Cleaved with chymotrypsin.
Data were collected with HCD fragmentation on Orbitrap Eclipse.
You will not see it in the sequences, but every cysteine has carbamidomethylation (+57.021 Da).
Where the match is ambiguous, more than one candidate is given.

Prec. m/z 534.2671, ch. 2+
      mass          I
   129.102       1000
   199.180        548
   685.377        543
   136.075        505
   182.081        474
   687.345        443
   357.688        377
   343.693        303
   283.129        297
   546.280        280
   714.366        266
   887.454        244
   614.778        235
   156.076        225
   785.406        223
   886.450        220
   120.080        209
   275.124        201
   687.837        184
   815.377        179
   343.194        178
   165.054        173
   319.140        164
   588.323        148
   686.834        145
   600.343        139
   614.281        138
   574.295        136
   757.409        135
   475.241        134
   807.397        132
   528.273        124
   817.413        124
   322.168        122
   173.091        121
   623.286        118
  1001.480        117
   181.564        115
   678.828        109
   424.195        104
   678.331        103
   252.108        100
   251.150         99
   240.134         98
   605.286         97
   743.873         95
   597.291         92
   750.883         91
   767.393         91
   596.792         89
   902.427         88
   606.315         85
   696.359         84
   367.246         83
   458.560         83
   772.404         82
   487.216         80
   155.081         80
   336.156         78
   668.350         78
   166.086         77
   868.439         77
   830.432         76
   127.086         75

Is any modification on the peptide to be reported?
No, there is none to report.

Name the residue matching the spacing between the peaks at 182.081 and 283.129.
A gap of 101.048 fits threonine (T), residue mass 101.048.

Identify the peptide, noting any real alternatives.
{"HHTIGPAATY": "very strong"}

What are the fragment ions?
136.075 imm Y, 182.081 y1, 240.134 int PAA, 275.124 b2, 283.129 y2, 322.168 b6²⁺, 336.156 y3-H2O, 357.688 b7²⁺, 528.273 b5-H2O, 546.280 b5, 696.359 b7-H2O, 714.366 b7, 757.409 a8, 767.393 b8-H2O, 785.406 b8, 868.439 b9-H2O, 886.450 b9, 887.454 b9 M+1

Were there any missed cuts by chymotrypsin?
No.